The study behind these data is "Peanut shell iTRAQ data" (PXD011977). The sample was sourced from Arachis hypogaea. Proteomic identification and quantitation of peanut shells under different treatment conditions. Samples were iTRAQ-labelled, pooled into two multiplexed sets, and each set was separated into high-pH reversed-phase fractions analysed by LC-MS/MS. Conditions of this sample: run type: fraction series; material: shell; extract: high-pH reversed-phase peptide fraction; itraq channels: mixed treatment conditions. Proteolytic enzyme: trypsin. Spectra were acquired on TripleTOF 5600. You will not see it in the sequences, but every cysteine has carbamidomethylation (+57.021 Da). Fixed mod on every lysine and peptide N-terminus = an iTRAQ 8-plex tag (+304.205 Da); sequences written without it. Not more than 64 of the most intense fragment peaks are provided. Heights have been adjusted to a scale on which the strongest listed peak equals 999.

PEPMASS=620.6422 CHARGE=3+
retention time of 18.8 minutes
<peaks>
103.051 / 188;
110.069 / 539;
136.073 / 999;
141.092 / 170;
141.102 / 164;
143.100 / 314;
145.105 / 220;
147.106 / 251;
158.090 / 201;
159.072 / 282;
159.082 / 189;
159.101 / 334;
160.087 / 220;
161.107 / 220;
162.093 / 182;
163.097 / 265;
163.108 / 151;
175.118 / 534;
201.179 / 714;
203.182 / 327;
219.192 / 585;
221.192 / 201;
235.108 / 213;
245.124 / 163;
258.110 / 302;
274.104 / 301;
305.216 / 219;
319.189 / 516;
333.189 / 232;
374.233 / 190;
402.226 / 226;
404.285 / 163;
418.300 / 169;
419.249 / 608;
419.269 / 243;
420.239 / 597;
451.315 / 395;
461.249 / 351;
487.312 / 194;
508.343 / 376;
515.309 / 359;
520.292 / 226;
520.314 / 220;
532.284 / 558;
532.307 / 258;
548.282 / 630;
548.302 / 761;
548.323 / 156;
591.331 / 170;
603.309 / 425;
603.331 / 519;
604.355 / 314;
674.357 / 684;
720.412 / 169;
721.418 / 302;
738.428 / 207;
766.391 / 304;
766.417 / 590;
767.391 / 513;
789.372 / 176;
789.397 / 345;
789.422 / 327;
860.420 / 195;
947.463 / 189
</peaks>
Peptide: NEAFFSAN[Deamidated]AAAQASR
ID confidence: 98%
Next best: none found
Modifications: deamidation on N8
Molecular formula: C73[13C]7H122N23[15N]O27
Monoisotopic mass: 1858.9116 Da
Precursor error: -3.7 ppm
Explained intensity: 30%
Backbone bonds with an ion: 12 of 14
Taxon: Arachis hypogaea
Fragment assignments: b2+ at 548.302; y7+ at 674.357; b1+ at 419.249; y5+ at 532.284; y1+ at 175.118; y6+ at 603.331; y4+ at 461.249; y8+ at 789.397; b4+ at 766.391; internal AN[Deamidated]A at 258.110; internal SAN[Deamidated] at 274.104; y3+ at 333.189; y1-NH3+ at 158.090; y9+ at 860.420; y10+ at 947.463; a3+ at 591.331; y2-NH3+ at 245.124